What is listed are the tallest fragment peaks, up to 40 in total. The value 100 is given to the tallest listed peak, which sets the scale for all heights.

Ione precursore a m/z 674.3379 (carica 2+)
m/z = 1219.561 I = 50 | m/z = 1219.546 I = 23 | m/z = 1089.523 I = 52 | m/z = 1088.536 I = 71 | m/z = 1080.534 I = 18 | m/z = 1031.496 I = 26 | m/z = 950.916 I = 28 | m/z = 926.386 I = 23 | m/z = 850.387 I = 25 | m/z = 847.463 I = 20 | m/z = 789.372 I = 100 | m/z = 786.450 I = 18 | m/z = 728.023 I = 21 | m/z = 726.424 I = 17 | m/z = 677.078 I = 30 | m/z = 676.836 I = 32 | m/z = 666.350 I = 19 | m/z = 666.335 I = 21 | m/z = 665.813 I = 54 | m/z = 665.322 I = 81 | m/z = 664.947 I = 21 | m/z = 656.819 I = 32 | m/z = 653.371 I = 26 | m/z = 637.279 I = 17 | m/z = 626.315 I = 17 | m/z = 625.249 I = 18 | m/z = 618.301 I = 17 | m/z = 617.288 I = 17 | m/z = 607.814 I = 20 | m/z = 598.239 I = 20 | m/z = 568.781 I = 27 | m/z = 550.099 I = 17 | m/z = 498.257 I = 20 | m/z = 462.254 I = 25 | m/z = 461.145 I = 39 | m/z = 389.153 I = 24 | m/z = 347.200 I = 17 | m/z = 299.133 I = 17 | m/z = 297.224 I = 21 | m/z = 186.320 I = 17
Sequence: KMGELYQSYTK, almost certain, 99%
Chemical formula: C60H94N14O19S | Theoretical neutral mass: 1346.6540 Da | Explained intensity: 36% | Cleavages seen: 6 of 10 | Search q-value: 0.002 | Protein: Chromosome partition protein Smc (NEF87_002546, A0ABY6HUL0) | Position in protein: 39-49 | Taxon: Candidatus Lokiarchaeum | Measured neutral mass: 1346.661 Da | Stretches of unproven order: E4-L5, S8-K11
Matched peaks: 498.257 y4, 626.315 y5, 665.322 parent-H2O 2+, 665.813 parent-NH3 2+, 789.372 y6, 1031.496 y8, 1088.536 y9, 1219.561 y10

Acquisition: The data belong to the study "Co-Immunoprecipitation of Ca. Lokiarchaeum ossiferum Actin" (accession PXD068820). The sample comes from Candidatus Lokiarchaeum ossiferum. Conditions of this sample: material: formaldehyde-crosslinked cell lysate; treatment: IgG beads (control); extract: immunoprecipitation, on-bead digest. Proteolysis: trypsin. Instrument = timsTOF HT.